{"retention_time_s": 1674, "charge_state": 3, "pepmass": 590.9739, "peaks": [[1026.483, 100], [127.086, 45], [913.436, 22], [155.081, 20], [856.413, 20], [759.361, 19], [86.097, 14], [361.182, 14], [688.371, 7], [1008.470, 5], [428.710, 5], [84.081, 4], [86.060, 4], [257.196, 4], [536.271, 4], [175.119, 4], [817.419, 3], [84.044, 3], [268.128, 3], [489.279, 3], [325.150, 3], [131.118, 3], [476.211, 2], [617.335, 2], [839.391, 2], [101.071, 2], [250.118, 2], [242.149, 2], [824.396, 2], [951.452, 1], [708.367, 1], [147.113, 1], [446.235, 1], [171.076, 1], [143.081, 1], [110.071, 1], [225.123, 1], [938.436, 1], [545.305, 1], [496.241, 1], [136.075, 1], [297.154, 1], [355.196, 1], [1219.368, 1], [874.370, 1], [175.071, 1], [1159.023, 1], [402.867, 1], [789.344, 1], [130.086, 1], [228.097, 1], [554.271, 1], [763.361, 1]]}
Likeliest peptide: not identified
Measured neutral mass: 1769.900 Da

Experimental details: Derived from Schistosoma mansoni. The sample: material: esophageal fragment of adult worm; time: adult, 45 days after mouse infection. Protease used: trypsin. Recorded on Q Exactive HF.